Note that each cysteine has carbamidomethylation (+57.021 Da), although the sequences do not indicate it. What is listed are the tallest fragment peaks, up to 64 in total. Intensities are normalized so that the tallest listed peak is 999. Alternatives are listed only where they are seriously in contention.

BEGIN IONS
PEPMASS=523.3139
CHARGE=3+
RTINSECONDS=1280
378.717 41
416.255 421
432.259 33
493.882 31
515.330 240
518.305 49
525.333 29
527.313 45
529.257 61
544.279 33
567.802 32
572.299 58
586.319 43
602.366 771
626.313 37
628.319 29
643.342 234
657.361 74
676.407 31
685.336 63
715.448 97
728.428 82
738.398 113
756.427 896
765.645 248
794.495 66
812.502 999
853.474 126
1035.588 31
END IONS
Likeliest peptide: KNATELVGWLPLVK (toss-up, 40%)
Fragment ions: b7++ 378.717, b5 544.279, b6 657.361, a7 728.428, b7 756.427, y7 812.502

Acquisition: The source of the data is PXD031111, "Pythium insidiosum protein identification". The sample comes from Pythium sp. PV So7. Sample conditions: strain: Pi-S; material: cell-free culture filtrate; medium: Sabouraud dextrose broth; time: 7 days; treatment: 37 °C (body temperature). The digestion used trypsin. Which instrument? Bruker Daltonics micrOTOF series.